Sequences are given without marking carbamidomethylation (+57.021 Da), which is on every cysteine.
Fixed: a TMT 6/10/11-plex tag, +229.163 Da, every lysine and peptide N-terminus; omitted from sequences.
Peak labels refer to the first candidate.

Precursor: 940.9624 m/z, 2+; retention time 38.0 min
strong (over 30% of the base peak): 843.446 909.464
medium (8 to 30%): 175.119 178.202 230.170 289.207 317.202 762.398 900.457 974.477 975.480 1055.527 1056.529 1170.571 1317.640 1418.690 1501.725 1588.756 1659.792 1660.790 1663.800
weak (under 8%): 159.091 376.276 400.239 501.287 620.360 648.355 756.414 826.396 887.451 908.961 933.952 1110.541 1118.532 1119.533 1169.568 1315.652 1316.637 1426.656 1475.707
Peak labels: 175.12 y1 +R; 756.41 y7; 843.45 y8 +S; 1055.53 y10 +PD; 1169.57 y11 +N; 1316.64 y12 +F; 317.20 b1 +S; 826.40 b5; 400.24 b2-CH4SO; 501.29 b3-CH4SO; 648.36 b4-CH4SO; 762.40 b5-CH4SO; 974.48 b7-CH4SO; 1118.53 b9-CH4SO; 289.21 a1; 908.96 precursor-CH4SO^2; 159.09 imm(W); 230.17 tag ion; 975.48 b7-CH4SO isotope
Ranking:
1. SM(ox)TFNPDSGPVWAAR (firm, 99%)
Modifications: oxidation on M2; Calculated monoisotopic mass: 1879.9090 Da; Backbone bonds with an ion: 7 of 14; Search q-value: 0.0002; Stretches of unproven order: M2-T3, P6-D7, G9-A14

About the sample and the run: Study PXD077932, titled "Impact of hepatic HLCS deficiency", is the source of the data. The sample originates from Mus musculus. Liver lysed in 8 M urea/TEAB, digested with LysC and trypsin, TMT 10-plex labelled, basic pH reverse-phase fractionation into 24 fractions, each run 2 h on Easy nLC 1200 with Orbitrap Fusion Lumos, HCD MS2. The sample: run type: fraction series; material: liver; genotype: Hlcs floxed; time: 24 h fasted; tmt mix: eGFP-injected control and iCre-injected Hlcs liver knockout; fraction: 1. Proteolysis: trypsin. How were the spectra acquired? On Orbitrap Fusion Lumos, using HCD.